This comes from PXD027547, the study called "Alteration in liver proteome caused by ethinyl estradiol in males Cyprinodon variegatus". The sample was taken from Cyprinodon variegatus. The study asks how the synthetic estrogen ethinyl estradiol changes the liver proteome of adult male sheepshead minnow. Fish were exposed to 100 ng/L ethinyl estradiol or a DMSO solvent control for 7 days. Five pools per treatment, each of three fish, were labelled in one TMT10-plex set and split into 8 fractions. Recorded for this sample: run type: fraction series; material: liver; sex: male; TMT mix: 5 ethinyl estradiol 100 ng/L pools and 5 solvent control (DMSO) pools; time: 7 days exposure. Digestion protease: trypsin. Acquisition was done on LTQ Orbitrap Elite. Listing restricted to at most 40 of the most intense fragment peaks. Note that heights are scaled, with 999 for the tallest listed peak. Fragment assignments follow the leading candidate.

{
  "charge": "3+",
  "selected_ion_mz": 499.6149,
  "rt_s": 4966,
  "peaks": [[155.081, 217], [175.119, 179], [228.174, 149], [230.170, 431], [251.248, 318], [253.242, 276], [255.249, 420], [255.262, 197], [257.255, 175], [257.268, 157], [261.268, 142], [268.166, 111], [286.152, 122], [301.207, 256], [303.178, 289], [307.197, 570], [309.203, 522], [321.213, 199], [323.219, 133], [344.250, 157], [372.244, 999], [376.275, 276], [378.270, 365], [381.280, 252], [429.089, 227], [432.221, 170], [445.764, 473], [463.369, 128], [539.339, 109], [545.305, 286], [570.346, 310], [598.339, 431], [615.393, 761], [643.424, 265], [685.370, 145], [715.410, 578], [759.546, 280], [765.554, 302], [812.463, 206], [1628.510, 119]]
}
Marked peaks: 175.119 = y1, 230.170 = tag ion, 268.166 = PGL internal, 286.152 = y2-NH3, 301.207 = b1, 303.178 = y2, 344.250 = a2, 372.244 = b2, 432.221 = y3, 545.305 = y4, 570.346 = a4, 598.339 = b4, 685.370 = b5, 715.410 = y6, 812.463 = y7
Sequences that fit:
1. [TMT6plex]-AAPESPGLIEQR | 99%
PTMs: a TMT 6/10/11-plex tag on the N-terminus
Chemical formula: C62[13C]4H110N17[15N]O21
Calculated mass: 1495.8197 Da
Precursor error: +2.1 ppm
Explained intensity: 40%
Bond coverage: 9 of 11
From protein: MICOS complex subunit (A0A3Q2D337)
Position in protein: 49-60
Protein's organism: Cyprinodon variegatus
Measured neutral mass: 1495.823 Da
Order taken from the database: P3-E4, G7-L8